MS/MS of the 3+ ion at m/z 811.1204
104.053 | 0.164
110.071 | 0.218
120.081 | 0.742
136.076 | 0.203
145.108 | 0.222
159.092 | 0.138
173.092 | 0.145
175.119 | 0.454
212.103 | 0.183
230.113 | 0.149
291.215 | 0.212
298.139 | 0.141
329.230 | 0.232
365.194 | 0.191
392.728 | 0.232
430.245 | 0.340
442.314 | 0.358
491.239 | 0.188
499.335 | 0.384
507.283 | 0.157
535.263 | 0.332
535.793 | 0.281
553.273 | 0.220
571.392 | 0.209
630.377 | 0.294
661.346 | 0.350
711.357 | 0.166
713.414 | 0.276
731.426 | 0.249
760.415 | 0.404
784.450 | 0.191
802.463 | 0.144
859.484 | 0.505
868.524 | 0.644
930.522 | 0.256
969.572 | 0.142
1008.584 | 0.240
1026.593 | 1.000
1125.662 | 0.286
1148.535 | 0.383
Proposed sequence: [+144.1021]-ALIGMTAGATGAFVGTPAEVALIR
Probability correct: 99%
Theoretical neutral mass: 2430.3427 Da | Measured neutral mass: 2430.339 Da | Residues whose order the peaks leave open: A1-L2, T10-F13, P17-E19, V20-I23
Peaks accounted for: {"104.05": "imm M", "120.08": "imm F", "145.11": "whole tag", "173.09": "internal TA", "175.12": "y1", "212.10": "internal TAG-H2O", "230.11": "internal TAG", "298.14": "internal PAE", "329.23": "b2", "442.31": "b3", "499.34": "b4", "571.39": "y5", "630.38": "b5", "713.41": "b6-H2O", "731.43": "b6", "784.45": "b7-H2O", "802.46": "b7", "859.48": "b8", "868.52": "y8", "930.52": "b9", "969.57": "y9", "1008.58": "y10-H2O", "1026.59": "y10", "1125.66": "y11"}

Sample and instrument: The biological material was derived from Mus musculus. Sample details: material: sperm; itraq mix: Cmtm4 knockout and wild type. Digested with trypsin. Measured on Q Exactive.